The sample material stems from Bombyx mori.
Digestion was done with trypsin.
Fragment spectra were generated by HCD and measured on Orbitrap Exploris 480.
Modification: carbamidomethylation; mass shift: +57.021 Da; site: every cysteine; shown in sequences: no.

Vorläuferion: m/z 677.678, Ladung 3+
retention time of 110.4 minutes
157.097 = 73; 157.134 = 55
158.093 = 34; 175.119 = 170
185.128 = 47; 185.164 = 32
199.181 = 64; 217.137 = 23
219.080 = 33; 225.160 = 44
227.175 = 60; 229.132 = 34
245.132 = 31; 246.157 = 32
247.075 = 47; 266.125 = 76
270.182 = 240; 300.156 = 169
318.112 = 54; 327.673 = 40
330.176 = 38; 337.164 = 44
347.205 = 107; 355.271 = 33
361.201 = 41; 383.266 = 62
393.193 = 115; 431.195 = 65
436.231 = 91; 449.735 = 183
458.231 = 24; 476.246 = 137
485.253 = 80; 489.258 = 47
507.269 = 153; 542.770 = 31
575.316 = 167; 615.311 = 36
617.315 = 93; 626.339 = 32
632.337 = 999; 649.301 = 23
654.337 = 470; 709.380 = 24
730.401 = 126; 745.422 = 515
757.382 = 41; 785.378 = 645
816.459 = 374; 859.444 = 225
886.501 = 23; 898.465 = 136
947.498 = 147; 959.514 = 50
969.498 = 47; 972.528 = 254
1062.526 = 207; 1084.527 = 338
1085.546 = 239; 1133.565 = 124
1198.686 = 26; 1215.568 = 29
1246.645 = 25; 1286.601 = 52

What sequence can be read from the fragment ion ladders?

The precursor sits at m/z 677.678 with charge 3+, so the neutral mass is 2030.012 Da.

y-ion ladder, read starting at the C-terminus, from H2O plus a proton (19.018):
y1 175.119: +156.101 = R
y2 246.157: +71.038 = A
y3 347.205: +101.048 = T
y4 476.246: +129.041 = E
y5 575.316: +99.070 = V
y6 632.337: +57.021 = G
y7 745.422: +113.085 = L/I
y8 816.459: +71.037 = A
y9 947.498: +131.039 = M
y10 1062.526: +115.028 = D
y11 1133.565: +71.039 = A
y12 1246.645: +113.080 = L/I
The gap from the last y ion to the whole peptide (MH+) is 784.37, which corresponds to a stretch of undetermined residues

Series: b; read from: N-terminus; start: a proton (1.007):
b2 266.125: +265.118 = a gap that could be H + Q
b3 337.164: +71.039 = A
b4 436.231: +99.067 = V
b5 507.269: +71.038 = A
b6 654.337: +147.068 = F
b7 785.378: +131.041 = M
b8 898.465: +113.087 = L/I
b9 969.498: +71.033 = A
b10 1084.527: +115.029 = D
b11 1215.568: +131.041 = M
b12 1286.601: +71.033 = A

The steps fix (265.118 Da)AVAFMLADMALGVETAR, where a mass stands for residues that they leave open. Each L may be isoleucine.

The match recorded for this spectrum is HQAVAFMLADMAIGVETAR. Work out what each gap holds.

265.118: HQ, 265.117 by calculation
Total: 2030.008 Da calculated, 2030.012 Da from the precursor.

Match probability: 99%
Annotated peaks:
175.119  y1 +R
246.157  y2 +A
347.205  y3 +T
476.246  y4 +E
575.316  y5 +V
632.337  y6 +G
745.422  y7 +I
816.459  y8 +A
947.498  y9 +M
1062.526  y10 +D
1133.565  y11 +A
1246.645  y12 +L
266.125  b2 +HQ
337.164  b3 +A
436.231  b4 +V
507.269  b5 +A
654.337  b6 +F
327.673  b6^2
785.378  b7 +M
393.193  b7^2
898.465  b8 +L
449.735  b8^2
969.498  b9 +A
485.253  b9^2
1084.527  b10 +D
542.770  b10^2
1215.568  b11 +M
1286.601  b12 +A
158.093  y1-17
229.132  y2-17
330.176  y3-17
615.311  y6-17
489.258  b5-18
245.132  b5-18^2
626.339  a6
757.382  a7
157.097  int. GV
157.134  int. LA-28
185.128  int. LA
219.080  int. DM-28
247.075  int. DM
270.182  int. IGV
300.156  int. LAD
318.112  int. ADM
431.195  int. MLAD